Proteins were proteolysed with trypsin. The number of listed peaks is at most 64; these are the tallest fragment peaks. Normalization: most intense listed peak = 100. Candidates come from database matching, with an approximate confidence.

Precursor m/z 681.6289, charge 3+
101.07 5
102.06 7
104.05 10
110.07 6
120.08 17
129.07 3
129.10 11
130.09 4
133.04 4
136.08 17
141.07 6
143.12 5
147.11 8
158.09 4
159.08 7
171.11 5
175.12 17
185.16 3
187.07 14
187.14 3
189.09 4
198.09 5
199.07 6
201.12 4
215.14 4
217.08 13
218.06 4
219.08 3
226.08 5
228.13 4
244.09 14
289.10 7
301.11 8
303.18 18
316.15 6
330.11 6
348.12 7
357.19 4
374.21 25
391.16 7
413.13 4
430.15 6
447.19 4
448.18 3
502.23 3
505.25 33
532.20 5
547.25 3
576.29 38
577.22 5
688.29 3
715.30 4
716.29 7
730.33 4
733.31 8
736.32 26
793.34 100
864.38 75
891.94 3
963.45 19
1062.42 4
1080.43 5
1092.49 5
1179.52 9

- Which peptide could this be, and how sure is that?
  GENEFGVMSEVAGC(cam)AMAGAR
Confidence: very strong
Other candidates: none

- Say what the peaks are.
  internal AG-CO = 101.07 | E immonium = 102.06 | M immonium = 104.05 | F immonium = 120.08 | internal AG = 129.07 | C(cam) immonium = 133.04 | internal VA-CO = 143.12 | y1-NH3 = 158.09 | a2 = 159.08 | internal VA = 171.11 | y1 = 175.12 | b2 = 187.07 | internal SE-CO = 189.09 | internal SE-H2O = 199.07 | internal SE = 217.08 | internal GC(cam) = 218.06 | internal MS = 219.08 | internal EN-H2O = 226.08 | internal VAG = 228.13 | internal EN = 244.09 | internal AGC(cam) = 289.10 | b3 = 301.11 | y3 = 303.18 | internal SEV = 316.15 | internal MSE-H2O = 330.11 | internal MSE = 348.12 | y4-NH3 = 357.19 | y4 = 374.21 | internal NEF = 391.16 | b4-NH3 = 413.13 | b4 = 430.15 | internal VMSE = 447.19 | internal NEFG = 448.18 | y5 = 505.25 | y6 = 576.29 | b5 = 577.22 | b7-H2O = 715.30 | b7-NH3 = 716.29 | b7 = 733.31 | y7 = 736.32 | y8 = 793.34 | y9 = 864.38 | y10 = 963.45 | b10-H2O = 1062.42 | b10 = 1080.43 | y11 = 1092.49

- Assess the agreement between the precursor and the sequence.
  Calc. m/z 681.6291, error -0.3 ppm.

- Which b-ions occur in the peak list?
  b2, b3, b4, b5, b7 and b10.